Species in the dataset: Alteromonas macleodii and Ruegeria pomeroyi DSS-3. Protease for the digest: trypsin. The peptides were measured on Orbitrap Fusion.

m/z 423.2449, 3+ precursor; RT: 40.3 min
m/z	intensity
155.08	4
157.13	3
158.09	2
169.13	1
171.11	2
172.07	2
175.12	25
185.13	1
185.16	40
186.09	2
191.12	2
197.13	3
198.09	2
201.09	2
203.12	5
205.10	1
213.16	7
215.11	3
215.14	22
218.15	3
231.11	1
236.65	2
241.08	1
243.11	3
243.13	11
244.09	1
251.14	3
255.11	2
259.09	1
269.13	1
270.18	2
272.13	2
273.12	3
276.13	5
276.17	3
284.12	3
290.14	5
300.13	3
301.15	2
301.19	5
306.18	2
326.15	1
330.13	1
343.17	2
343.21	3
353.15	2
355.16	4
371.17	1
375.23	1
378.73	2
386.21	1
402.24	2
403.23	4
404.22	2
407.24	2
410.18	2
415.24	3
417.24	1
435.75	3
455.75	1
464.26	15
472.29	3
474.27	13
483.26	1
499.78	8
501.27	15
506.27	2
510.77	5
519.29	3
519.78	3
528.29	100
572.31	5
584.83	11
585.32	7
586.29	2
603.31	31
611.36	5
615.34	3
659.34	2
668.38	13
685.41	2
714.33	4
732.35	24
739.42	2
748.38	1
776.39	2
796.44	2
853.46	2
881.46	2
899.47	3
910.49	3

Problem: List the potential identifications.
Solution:
  VIGAGGGAGPVTRR, 99%

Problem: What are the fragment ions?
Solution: {"528.29": "y12++", "185.16": "a2+", "175.12": "y1+", "464.26": "y10++", "668.38": "y6-NH3+", "584.83": "y13++", "499.78": "y11++", "213.16": "b2+", "611.36": "y5-NH3+", "155.08": "internal GP", "343.21": "y6++", "197.13": "internal PV", "415.24": "y3-NH3+", "243.11": "internal GAGG", "910.49": "y10-NH3+", "435.75": "y9++", "519.29": "y12-H2O++", "519.78": "y12-NH3++", "306.18": "y5-NH3++", "270.18": "b3+", "378.73": "y7++", "739.42": "y7-NH3+", "171.11": "internal IG", "186.09": "internal GAG", "796.44": "y8-NH3+", "158.09": "y1-NH3+", "172.07": "internal GGG", "407.24": "y8++", "853.46": "y9-NH3+", "685.41": "y6+", "169.13": "internal PV-CO", "455.75": "y10-NH3++", "417.24": "p-H2O+++"}
Another precursor seems to contribute: IEEAIDR/2 at m/z 423.22, with b2+ 243.13, y2+ 290.14, y3+ 403.23, y4+ 474.27, y5+ 603.31, y6+ 732.35